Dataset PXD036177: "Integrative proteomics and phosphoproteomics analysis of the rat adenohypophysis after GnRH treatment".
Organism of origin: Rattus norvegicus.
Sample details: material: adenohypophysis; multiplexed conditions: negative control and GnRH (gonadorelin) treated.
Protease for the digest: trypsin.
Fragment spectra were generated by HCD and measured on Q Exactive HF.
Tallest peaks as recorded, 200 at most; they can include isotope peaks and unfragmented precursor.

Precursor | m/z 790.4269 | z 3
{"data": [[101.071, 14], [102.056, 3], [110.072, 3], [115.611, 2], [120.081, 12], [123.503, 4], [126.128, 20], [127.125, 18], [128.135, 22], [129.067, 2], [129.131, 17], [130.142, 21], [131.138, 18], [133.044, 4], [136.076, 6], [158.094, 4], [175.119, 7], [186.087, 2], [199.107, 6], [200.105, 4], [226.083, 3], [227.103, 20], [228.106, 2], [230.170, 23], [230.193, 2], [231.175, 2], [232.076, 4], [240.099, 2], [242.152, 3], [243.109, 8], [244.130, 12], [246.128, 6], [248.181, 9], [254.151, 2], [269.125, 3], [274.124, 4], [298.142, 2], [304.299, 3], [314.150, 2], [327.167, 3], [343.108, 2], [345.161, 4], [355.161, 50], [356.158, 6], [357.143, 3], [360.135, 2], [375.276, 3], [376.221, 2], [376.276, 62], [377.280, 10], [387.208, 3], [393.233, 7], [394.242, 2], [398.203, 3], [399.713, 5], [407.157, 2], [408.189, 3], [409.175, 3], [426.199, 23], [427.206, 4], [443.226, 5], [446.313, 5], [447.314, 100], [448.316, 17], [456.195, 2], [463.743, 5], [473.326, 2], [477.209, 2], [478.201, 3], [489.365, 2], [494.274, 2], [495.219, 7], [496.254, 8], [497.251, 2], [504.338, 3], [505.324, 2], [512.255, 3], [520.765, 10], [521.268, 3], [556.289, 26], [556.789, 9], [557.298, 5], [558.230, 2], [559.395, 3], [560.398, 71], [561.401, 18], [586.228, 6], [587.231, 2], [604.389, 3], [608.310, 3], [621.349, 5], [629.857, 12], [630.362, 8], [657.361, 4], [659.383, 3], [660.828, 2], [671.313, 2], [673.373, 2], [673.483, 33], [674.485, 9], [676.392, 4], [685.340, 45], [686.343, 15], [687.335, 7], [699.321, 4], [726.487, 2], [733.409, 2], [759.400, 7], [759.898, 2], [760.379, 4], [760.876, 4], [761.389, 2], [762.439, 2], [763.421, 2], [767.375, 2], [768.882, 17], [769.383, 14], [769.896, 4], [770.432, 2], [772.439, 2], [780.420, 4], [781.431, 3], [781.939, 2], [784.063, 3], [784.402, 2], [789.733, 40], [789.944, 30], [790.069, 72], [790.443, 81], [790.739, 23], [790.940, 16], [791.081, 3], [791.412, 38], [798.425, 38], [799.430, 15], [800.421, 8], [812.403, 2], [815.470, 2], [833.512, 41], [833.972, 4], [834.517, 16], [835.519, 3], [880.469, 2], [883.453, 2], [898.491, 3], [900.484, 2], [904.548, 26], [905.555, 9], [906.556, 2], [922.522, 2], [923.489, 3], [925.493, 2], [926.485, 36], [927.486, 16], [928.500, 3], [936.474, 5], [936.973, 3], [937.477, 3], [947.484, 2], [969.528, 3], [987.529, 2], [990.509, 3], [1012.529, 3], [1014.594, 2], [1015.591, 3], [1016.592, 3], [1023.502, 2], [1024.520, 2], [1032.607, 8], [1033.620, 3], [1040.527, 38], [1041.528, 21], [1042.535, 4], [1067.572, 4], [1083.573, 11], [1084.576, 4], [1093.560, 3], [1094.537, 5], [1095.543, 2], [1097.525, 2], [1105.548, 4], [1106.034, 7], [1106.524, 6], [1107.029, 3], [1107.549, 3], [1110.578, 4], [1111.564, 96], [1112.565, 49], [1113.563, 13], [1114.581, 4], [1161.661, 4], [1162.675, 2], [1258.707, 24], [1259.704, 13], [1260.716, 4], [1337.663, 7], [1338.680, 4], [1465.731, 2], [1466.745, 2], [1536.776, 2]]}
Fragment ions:
376.28 y1 +K(tmt)
447.31 y2 +A
560.40 y3 +L
673.48 y4 +L
833.51 y5 +C(cam)
904.55 y6 +A
1032.61 y7 +Q
1161.66 y8 +E
1258.71 y9 +P
629.86 y9²⁺
393.23 b1 +(tmt)-Y
685.34 b3 +YE
798.43 b4 +I
926.49 b5 +Q
1040.53 b6 +N
1111.56 b7 +A
1337.66 b9 +PE
1465.73 b10 +Q
1015.59 y7-NH3
621.35 y9-NH3²⁺
898.49 y14-H2O²⁺
780.42 b4-H2O
1023.50 b6-NH3
1093.56 b7-H2O
1094.54 b7-NH3
770.43 a4
1012.53 a6
1083.57 a7
158.09 internal-NA-CO
186.09 internal-NA
199.11 internal-PE-CO
200.11 internal-QA
227.10 internal-PE
232.08 internal-AC(cam)
242.15 internal-IQ
243.11 internal-QN
246.13 internal-C(cam)L-CO
274.12 internal-C(cam)L
298.14 internal-APE
345.16 internal-AC(cam)L
355.16 internal-PEQ
360.14 internal-QAC(cam)
387.21 internal-C(cam)LL
426.20 internal-APEQ
586.23 internal-PEQAC(cam)
101.07 immonium Q
102.06 immonium E
133.04 immonium C(cam)
136.08 immonium Y
230.17 intact tag
126.13 reporter ion
127.13 reporter ion
128.14 reporter ion
129.13 reporter ion
130.14 reporter ion
131.14 reporter ion
228.11 internal-PE+i
231.18 intact tag+i
377.28 y1+i
427.21 internal-APEQ+i
448.32 y2+i
561.40 y3+i
587.23 internal-PEQAC(cam)+i
630.36 y9²⁺+i
674.49 y4+i
686.34 b3+i
799.43 b4+i
834.52 y5+i
835.52 y5+2i
905.56 y6+i
906.56 y6+2i
927.49 b5+i
1016.59 y7-NH3+i
1041.53 b6+i
1042.54 b6+2i
1084.58 a7+i
1095.54 b7-NH3+i
1112.57 b7+i
1113.56 b7+2i
1259.70 y9+i
1260.72 y9+2i
1466.75 b10+i
Candidates:
1. (tmt)-YYEIQNAPEQAC(cam)LLAK(tmt) | 99%
Modifications: a TMT 6/10/11-plex tag on the N-terminus, carbamidomethylation on C12 and a TMT 6/10/11-plex tag on K16
Monoisotopic mass: 2368.2503 Da
Mass error: +3.6 ppm
Bonds covered: 14 of 15
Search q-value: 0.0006
Precursor neutral mass: 2368.259 Da